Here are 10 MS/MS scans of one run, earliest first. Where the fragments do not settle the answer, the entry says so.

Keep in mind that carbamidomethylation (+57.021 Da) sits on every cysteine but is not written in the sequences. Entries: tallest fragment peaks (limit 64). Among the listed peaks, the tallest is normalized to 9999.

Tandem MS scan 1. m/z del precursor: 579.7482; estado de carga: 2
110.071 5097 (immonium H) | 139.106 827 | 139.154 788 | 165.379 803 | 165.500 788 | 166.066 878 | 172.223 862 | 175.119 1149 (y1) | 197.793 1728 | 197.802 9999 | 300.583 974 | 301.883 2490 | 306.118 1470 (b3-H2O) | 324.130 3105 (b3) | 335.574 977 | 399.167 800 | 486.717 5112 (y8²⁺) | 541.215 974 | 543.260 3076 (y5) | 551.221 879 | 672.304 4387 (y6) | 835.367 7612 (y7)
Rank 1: GQ(+0.98)HYEGSSHR
How sure: firm, 99%
Intensity explained: 57% | Bonds covered: 5 of 9 | Protein: Cornulin (CRNN, Q9UBG3) | Location: 129-138

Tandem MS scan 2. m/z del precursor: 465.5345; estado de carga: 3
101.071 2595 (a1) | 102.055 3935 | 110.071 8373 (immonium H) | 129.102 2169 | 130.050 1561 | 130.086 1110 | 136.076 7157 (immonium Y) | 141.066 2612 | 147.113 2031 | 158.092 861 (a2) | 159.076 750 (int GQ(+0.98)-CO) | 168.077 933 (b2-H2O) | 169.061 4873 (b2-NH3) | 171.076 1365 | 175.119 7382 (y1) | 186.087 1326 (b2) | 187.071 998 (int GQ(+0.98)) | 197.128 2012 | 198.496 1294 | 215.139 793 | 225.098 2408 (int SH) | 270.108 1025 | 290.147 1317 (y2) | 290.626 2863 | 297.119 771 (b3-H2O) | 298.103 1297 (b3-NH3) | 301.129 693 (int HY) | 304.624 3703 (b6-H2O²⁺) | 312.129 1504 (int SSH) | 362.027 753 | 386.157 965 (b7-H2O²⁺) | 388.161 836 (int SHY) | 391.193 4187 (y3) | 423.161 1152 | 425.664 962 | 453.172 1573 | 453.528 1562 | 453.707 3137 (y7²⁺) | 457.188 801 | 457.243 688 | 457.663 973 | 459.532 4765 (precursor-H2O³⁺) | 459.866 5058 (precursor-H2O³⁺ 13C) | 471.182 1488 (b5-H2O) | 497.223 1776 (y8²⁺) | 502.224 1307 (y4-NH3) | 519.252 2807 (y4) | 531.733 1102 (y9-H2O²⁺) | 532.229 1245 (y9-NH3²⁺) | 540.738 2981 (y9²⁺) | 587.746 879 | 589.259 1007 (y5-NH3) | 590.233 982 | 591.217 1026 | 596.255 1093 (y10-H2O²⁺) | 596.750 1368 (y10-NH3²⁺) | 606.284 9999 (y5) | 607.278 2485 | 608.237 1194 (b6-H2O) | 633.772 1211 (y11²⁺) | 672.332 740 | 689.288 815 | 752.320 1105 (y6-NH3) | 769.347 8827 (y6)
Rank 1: QGQ(+0.98)SSHYSQTDR
How sure: good, 95%
Runners-up: Q(+0.98)GQSSHYSQTDR - speculative, 5%
Intensity explained: 73% | Bonds covered: 11 of 11 | Protein: Repetin (RPTN, Q6XPR3) | Location: 313-324

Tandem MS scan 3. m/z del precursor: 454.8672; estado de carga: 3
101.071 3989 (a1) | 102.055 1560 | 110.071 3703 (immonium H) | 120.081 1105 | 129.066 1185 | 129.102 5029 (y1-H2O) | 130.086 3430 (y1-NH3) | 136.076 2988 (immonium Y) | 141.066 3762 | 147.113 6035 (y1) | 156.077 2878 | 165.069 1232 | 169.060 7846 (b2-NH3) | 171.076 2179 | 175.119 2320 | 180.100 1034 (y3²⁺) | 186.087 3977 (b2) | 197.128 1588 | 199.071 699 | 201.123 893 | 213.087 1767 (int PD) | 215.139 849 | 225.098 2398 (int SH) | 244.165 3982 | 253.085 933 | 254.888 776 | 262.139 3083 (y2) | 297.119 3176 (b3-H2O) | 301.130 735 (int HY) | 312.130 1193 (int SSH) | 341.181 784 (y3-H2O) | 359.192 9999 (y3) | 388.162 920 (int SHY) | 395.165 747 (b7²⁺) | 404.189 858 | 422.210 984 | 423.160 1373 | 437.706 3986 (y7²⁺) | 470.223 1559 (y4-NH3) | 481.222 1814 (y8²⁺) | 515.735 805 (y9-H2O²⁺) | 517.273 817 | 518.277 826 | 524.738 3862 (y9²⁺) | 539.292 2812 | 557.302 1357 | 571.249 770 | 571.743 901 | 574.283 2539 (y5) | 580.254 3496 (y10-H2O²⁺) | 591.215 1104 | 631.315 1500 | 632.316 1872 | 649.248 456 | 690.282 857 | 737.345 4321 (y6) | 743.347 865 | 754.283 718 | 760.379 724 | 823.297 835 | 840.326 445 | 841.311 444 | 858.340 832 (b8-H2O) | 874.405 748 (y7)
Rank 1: QGQ(+0.98)SSHYSQPDK
How sure: fair, 70%
Runners-up: Q(+0.98)GQSSHYSQPDK - speculative, 30%
Protein: Repetin (RPTN, Q6XPR3) | Location: 469-480

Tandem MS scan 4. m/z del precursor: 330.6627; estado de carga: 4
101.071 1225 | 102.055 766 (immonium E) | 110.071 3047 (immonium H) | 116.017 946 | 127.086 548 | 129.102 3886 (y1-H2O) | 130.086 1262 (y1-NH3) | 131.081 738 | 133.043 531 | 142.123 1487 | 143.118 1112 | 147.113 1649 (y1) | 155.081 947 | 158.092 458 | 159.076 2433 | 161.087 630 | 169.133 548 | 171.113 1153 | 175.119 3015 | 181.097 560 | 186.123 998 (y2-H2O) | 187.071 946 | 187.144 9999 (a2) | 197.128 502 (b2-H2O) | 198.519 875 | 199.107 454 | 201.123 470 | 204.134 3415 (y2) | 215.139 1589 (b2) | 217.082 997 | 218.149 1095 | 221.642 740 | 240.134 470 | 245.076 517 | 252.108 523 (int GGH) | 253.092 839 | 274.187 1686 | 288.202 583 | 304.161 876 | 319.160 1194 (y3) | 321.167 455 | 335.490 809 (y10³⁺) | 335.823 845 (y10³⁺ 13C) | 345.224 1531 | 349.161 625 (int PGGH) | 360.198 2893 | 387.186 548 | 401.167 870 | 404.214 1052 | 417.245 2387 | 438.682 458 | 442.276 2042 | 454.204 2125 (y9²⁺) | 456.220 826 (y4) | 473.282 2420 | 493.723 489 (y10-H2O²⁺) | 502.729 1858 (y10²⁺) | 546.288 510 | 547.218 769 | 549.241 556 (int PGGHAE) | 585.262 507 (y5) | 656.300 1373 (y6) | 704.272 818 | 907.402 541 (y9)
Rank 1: TLTPGGHAEHDGK
How sure: firm, 99%
Intensity explained: 47% | Bonds covered: 9 of 12 | Protein: Cysteine-rich protein 2 (CRIP2, P52943) | Location: 38-50

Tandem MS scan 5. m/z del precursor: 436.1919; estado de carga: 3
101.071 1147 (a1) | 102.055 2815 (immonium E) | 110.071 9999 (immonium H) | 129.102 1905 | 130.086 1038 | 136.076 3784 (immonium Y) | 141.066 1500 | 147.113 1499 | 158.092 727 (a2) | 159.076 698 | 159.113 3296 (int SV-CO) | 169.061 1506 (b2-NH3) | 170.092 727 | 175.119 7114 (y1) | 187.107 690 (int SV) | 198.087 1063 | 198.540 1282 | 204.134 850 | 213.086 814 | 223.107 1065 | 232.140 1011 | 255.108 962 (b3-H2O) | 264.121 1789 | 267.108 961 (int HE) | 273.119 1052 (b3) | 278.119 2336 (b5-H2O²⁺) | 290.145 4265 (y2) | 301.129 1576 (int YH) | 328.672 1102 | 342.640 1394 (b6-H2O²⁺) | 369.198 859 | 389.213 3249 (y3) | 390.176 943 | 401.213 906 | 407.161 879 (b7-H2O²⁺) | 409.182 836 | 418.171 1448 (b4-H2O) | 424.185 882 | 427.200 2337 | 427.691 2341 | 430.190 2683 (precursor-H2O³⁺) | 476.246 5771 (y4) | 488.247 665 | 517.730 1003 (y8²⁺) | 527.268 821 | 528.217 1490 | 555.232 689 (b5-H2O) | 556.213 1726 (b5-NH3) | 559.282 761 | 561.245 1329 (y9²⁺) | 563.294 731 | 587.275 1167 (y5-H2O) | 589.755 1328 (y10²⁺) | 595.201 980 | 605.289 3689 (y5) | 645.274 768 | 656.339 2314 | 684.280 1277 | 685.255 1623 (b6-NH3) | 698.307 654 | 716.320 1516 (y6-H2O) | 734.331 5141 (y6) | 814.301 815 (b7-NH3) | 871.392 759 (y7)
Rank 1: QGSYHEQ(+0.98)SVDR
How sure: firm, 99%
Intensity explained: 69% | Bonds covered: 10 of 10 | Protein: Filaggrin (FLG, P20930)

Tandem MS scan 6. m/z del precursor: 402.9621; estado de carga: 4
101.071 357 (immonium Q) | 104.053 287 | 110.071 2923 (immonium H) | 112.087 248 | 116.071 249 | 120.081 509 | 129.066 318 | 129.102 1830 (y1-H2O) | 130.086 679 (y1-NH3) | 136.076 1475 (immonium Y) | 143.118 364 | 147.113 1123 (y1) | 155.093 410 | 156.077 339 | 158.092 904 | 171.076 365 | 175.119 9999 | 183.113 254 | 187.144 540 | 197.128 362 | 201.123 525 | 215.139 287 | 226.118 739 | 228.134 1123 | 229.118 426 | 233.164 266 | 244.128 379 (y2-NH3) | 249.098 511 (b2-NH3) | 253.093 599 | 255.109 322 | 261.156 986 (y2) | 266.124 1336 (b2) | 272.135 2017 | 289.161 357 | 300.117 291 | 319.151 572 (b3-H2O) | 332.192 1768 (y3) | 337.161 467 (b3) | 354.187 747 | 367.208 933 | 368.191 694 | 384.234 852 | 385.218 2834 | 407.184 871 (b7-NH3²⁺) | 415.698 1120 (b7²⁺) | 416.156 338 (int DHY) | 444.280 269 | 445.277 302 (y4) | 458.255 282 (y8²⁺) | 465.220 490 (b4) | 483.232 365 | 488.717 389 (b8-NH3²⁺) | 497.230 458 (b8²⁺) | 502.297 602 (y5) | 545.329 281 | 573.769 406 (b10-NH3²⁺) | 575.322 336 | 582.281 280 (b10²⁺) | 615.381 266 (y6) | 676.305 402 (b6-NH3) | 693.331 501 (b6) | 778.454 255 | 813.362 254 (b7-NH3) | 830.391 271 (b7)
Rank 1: HQAQIDHYLGLANK with an M+1 precursor
How sure: good, 90%
Intensity explained: 42% | Bonds covered: 11 of 13 | Protein: Reticulon-4 (RTN4, Q9NQC3) | Location: 1158-1171

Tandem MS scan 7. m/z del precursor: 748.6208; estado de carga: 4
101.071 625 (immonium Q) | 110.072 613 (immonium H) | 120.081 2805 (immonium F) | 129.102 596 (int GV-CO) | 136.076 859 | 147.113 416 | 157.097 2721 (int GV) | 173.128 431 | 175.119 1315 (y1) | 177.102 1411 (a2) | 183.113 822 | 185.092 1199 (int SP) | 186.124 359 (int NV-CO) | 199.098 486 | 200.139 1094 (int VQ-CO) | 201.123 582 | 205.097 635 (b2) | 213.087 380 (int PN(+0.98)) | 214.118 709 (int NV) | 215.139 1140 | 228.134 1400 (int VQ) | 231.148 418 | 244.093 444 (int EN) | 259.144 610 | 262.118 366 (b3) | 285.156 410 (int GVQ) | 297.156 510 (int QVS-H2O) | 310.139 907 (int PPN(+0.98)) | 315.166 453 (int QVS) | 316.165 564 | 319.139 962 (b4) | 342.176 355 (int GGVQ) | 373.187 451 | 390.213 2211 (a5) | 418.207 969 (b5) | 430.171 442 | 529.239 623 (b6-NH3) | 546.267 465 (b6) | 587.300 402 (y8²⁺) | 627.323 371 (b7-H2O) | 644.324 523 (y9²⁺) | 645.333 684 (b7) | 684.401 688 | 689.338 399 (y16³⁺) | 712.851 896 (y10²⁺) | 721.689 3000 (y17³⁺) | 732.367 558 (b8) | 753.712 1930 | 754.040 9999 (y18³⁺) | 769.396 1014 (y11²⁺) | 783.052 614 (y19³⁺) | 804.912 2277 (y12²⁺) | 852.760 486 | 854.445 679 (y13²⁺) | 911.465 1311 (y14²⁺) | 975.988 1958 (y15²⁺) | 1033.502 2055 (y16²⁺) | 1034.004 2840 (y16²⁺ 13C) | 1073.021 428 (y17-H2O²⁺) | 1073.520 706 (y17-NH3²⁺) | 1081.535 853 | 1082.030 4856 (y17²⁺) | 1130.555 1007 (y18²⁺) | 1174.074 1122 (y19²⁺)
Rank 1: GFGGVQVSPPN(+0.98)ENVAIHNPFRPWWER
How sure: firm, 99%
Intensity explained: 85% | Bonds covered: 18 of 25

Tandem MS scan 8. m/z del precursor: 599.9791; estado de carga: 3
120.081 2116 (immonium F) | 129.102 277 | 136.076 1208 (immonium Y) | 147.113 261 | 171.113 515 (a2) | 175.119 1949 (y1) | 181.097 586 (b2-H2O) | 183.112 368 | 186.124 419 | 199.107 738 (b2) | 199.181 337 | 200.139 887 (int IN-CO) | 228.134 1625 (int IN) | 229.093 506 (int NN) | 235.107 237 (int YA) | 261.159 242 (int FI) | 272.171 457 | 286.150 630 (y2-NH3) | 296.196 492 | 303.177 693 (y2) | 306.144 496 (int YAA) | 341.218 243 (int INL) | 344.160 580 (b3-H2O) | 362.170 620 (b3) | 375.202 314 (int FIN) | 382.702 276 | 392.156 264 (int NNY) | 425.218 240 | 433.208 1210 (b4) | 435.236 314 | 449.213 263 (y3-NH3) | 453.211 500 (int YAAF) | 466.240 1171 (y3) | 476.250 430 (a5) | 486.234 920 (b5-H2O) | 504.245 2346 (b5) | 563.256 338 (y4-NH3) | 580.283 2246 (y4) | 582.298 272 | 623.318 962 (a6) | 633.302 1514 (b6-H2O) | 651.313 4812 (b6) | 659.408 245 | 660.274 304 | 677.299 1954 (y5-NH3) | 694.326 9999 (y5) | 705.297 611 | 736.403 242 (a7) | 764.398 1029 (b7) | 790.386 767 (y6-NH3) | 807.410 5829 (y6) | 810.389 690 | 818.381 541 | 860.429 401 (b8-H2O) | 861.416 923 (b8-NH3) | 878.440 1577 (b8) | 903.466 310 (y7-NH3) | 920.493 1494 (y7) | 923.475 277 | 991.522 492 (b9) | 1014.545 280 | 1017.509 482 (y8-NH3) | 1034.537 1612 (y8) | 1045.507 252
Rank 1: PTYAAFINLLNNYQR
How sure: firm, 99%
Intensity explained: 89% | Bonds covered: 13 of 14 | Protein: Uridylate-specific endoribonuclease (ENDOU, P21128) | Location: 197-211

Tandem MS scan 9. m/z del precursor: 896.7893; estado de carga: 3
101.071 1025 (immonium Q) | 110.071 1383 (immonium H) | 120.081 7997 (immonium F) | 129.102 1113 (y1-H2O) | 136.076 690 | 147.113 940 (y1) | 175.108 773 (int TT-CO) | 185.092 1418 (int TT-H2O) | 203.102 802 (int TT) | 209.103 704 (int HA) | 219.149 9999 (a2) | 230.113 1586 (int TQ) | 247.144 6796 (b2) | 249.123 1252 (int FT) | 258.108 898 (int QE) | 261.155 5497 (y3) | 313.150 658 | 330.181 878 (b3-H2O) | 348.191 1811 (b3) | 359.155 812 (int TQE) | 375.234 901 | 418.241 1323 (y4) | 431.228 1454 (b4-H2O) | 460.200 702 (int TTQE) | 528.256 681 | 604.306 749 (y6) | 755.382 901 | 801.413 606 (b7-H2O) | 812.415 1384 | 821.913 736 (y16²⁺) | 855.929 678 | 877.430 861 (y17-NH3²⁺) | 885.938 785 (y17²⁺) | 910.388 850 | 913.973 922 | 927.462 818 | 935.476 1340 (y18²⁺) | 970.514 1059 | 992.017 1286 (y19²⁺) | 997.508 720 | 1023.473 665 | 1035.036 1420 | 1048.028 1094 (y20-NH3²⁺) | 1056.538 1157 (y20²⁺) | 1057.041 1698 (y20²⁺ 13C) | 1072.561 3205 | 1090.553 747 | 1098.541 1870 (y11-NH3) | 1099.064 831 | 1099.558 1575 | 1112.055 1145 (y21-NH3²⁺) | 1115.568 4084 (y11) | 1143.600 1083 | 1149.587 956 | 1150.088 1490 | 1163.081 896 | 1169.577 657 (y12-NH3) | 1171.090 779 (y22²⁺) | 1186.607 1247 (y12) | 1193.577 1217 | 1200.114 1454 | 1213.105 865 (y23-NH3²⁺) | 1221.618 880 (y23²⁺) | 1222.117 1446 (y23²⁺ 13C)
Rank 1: VFTTQELVQAFTHAPATLEADR(+0.98)GGK
How sure: firm, 99%
Intensity explained: 74% | Bonds covered: 13 of 24 | Protein: Activator of 90 kDa heat shock protein ATPase homolog 1 (AHSA1, O95433) | Location: 225-249

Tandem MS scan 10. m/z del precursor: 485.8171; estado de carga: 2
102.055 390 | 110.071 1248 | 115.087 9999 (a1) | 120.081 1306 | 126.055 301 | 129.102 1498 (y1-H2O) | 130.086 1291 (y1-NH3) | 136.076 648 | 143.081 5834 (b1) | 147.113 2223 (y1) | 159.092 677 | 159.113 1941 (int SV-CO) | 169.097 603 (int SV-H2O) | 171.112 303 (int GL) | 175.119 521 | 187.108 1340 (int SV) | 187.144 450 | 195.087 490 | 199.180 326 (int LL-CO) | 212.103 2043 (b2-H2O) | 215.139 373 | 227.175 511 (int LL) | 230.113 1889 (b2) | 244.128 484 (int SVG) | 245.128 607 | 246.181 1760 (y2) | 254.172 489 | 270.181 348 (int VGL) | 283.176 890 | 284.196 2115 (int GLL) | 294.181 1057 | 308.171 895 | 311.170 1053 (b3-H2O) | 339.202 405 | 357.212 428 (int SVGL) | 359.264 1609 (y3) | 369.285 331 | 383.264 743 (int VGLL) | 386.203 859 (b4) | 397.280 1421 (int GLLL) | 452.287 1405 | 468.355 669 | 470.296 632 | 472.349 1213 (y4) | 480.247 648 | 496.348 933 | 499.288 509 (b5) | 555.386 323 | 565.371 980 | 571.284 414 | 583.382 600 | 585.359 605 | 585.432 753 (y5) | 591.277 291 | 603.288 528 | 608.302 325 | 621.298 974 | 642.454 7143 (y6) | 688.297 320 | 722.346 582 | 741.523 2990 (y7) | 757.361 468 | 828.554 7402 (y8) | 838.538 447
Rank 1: (+43.01)-VSVGLLLVK
How sure: firm, 99%
Intensity explained: 73% | Bonds covered: 8 of 8 | Protein: Pancreatic adenocarcinoma up-regulated factor (ZG16B, Q96DA0) | Location: 43-51

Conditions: Organism of origin: Homo sapiens. Conditions of this sample: material: saliva; clinical group: healthy; fraction: 7. Proteins were digested with trypsin. The spectra were recorded with HCD fragmentation.